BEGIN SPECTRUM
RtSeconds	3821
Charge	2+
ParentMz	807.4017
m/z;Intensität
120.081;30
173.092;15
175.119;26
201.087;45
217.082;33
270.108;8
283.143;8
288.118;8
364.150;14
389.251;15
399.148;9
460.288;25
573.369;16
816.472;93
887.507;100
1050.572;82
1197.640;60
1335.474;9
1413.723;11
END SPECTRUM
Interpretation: AESEFYAGWIALTR (very strong, 99%)
Modifications: none
Theoretical neutral mass: 1612.7886 Da
Precursor mass error: +0.2 ppm
Bonds covered: 10 of 13
Protein match: Soluble lytic murein transglycosylase SdpA (sdpA, A0A0H3C7P1)
Residues: 339-352
Organism: Caulobacter vibrioides
Observed mass: 1612.789 Da
Peptide ends: one end was not made by the enzyme
What each peak is:
ion	m/z
y8	887.507
y7	816.472
y9	1050.572
y10	1197.640
b2	201.087
internal ES	217.082
imm F	120.081
y1	175.119
y4	460.288
y5	573.369
a2	173.092
y3	389.251
internal SEF	364.150
y12	1413.723
b4-18	399.148
b3	288.118
b3-18	270.108

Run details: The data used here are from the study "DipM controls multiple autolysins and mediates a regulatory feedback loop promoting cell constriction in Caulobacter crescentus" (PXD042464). The material is from Caulobacter vibrioides. Sample conditions: strain: NA1000 derivative; material: cells; extract: anti-FLAG co-immunoprecipitation after formaldehyde crosslinking. The protein sample was treated with trypsin for digestion. MS/MS on Q Exactive Plus, fragmentation by HCD.